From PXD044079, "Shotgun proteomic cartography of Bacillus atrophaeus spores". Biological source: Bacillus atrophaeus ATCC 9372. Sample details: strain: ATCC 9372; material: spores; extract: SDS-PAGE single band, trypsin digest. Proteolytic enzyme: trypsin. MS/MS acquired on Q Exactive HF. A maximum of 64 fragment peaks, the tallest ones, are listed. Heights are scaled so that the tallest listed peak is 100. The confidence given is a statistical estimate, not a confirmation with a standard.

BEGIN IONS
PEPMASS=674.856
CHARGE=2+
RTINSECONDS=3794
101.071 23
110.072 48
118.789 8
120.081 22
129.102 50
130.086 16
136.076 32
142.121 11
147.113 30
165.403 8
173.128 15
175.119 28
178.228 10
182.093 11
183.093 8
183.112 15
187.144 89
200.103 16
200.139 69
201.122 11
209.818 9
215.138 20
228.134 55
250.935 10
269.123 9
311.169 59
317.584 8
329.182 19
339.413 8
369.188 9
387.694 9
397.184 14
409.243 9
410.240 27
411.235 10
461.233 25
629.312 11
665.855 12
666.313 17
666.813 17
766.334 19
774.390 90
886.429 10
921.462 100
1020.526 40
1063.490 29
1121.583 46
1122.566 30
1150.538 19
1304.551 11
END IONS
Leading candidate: NLTVFPENMKR
Match probability: 0.99
Next best: -
Modified residues: none
Chemical formula: C59H97N17O17S
Bonds covered: 5 of 10
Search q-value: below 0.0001
Source protein: Adenylosuccinate lyase (BATR1942_00745, A0ABM5LTJ1)
Position in protein: 333-343
Stretches of unproven order: N1-L2, P6-K10
Annotation: 120.081 immonium F | 173.128 TV-CO internal | 175.119 y1 | 183.112 TV-H2O internal | 187.144 LT-CO internal | 200.139 a2 | 201.122 TV internal | 215.138 LT internal | 228.134 b2 | 311.169 b3-H2O | 329.182 b3 | 410.240 b4-H2O | 461.233 y7^2 | 665.855 precursor-H2O^2 | 774.390 y6 | 921.462 y7 | 1020.526 y8 | 1121.583 y9